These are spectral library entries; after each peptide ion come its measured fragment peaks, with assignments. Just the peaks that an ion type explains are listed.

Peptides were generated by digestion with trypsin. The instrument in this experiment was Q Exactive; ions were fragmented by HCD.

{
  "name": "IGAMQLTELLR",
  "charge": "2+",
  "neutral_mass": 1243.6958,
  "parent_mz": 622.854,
  "ms2": [[86.10, 999, "L/I immonium"], [101.07, 127, "Q immonium"], [104.05, 164, "M immonium"], [143.12, 81, "a2"], [171.11, 466, "b2"], [175.12, 289, "y1"], [242.15, 637, "b3"], [260.11, 244, "int MQ"], [288.20, 102, "y2"], [331.14, 75, "int AMQ"], [345.19, 69, "a4"], [373.19, 98, "b4"], [388.16, 83, "int GAMQ"], [401.29, 112, "y3"], [427.76, 69, "y7-18^2"], [501.25, 98, "b5"], [502.29, 77, "y8^2"], [530.33, 149, "y4"], [631.38, 635, "y5"], [744.46, 712, "y6"], [855.49, 128, "y7-17"], [872.52, 619, "y7"], [1003.56, 244, "y8"], [1074.60, 101, "y9"], [1131.62, 381, "y10"]]
}
Match confidence: 0.99